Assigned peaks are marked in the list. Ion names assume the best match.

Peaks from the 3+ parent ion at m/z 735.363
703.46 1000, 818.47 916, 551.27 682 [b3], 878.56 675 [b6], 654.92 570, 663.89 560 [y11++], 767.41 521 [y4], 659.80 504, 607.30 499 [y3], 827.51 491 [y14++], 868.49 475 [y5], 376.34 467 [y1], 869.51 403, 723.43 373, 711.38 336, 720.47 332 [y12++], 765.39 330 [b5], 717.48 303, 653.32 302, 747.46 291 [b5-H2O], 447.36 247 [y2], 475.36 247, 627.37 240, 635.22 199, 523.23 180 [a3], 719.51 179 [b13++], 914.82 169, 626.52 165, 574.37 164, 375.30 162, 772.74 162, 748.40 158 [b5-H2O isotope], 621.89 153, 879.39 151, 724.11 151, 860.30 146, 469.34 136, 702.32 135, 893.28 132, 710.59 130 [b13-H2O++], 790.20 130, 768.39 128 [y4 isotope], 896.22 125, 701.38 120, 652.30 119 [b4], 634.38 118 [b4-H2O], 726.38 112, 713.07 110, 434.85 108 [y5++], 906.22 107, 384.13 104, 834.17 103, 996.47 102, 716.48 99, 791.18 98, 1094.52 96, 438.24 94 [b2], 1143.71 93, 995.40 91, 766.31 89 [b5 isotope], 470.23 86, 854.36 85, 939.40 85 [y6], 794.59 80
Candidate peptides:
#1 [TMT6plex]-GC[Trioxidation]ITIIGGGDTATC[Carbamidomethyl]C[Carbamidomethyl]AK[TMT6plex]	0.85
Chemical formula: C83[13C]8H156N22[15N]2O32S3; Theoretical neutral mass: 2203.0689 Da; Intensity explained: 44%; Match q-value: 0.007; Protein's organism: Homo sapiens; Neutral mass: 2203.067 Da; Order not fixed by the main ion series: G1-C2, G7-T11

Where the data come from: Sample organism: Homo sapiens. Recorded for this sample: fraction: 2. The sample was digested using trypsin. Acquisition details: instrument Orbitrap Fusion Lumos, fragmentation CID. The fragment scans are low resolution (about ±0.5 m/z).